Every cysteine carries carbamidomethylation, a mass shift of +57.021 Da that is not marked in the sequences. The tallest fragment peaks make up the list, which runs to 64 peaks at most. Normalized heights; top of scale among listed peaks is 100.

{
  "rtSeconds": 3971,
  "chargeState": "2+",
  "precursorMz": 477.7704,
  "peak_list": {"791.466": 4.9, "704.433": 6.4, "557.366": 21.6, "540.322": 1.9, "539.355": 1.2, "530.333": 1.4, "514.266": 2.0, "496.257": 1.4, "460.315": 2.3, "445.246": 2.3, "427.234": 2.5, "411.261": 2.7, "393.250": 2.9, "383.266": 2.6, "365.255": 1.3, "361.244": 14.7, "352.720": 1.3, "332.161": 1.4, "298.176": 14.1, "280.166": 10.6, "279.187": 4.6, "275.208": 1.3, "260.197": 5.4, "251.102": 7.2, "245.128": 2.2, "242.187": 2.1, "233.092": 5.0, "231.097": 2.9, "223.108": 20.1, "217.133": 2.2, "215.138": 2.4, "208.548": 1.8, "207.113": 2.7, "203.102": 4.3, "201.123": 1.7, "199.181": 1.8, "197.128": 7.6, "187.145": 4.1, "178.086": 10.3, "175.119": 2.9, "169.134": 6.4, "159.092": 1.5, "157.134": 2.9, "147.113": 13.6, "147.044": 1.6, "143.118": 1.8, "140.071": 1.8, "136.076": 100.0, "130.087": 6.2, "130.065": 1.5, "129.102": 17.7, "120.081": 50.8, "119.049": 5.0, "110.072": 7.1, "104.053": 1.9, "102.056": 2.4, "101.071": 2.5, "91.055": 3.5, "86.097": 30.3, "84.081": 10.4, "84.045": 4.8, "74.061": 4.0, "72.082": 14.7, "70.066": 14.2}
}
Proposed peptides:
- YSFPSLLK, probability 60%
- YSPFSLLK, probability 15%
Neutral mass: 953.526 Da
Ion assignments (top candidate): 70.07 imm(P), 84.08 imm(K-17), 86.10 imm(L/I), 120.08 imm(F), 129.10 y1-18, 130.09 y1-17, 136.08 imm(Y), 147.11 y1, 201.12 internal SL, 217.13 internal FP-28, 223.11 a2, 233.09 b2-18, 242.19 y2-18, 245.13 internal FP, 251.10 b2, 260.20 y2, 279.19 y5^2+, 280.17 internal PSL-18, 298.18 internal PSL, 332.16 internal SFP, 352.72 y6^2+, 411.26 internal PSLL, 445.25 internal FPSL, 460.32 y4, 539.36 y5-18, 557.37 y5, 704.43 y6, 791.47 y7

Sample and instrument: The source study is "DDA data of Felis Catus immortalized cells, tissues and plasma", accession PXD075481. In terms of species, the sample is from Felis catus. Conditions of this sample: material: brain tissue; health: healthy. Cleaved with trypsin. The spectra come from Q Exactive HF, and fragmentation was by HCD.